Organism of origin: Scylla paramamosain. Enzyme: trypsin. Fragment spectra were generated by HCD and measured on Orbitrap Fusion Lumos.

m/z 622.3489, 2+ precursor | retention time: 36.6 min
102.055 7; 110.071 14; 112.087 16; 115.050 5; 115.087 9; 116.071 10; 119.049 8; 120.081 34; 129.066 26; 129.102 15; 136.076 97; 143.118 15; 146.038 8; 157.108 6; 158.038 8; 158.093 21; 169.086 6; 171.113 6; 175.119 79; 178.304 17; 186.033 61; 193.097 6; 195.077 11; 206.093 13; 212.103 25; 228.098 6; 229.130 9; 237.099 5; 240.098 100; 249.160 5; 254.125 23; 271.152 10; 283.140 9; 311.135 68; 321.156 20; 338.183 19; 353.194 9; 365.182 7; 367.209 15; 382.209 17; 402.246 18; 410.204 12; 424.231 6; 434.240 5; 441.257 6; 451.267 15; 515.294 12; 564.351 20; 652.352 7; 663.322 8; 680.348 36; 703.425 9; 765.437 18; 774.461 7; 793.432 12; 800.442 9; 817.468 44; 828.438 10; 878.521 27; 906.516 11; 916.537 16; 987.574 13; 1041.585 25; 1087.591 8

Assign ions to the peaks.
- 175.119: y(1)
- 338.183: y(2)
- 451.267: y(3)
- 564.351: y(4)
- 240.098: b(2)
- 311.135: b(3)
- 410.204: b(4)
- 680.348: b(6)
- 793.432: b(7)
- 906.516: b(8)
- 157.108: y(1)-H2O
- 158.093: y(1)-NH3
- 321.156: y(2)-NH3
- 434.240: y(3)-NH3
- 703.425: y(5)-NH3
- 817.468: y(6)-NH3
- 916.537: y(7)-NH3
- 987.574: y(8)-NH3
- 663.322: b(6)-NH3
- 212.103: a(2)
- 283.140: a(3)
- 382.209: a(4)
- 652.352: a(6)
- 765.437: a(7)
- 878.521: a(8)
- 143.118: internal AV-CO
- 171.113: internal AV
- 271.152: internal NR
- 441.257: internal AVNR
- 112.087: immonium R-NH3
- 136.076: immonium Y

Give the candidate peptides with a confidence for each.
[Gln->pyro-Glu]-QQAVNRLLYR
Posterior probability: 99%

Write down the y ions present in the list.
y1, y2, y3 and y4.

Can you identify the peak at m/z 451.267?
It is y(3) at m/z 451.267: the last 3 residues (LYR), charge 1+.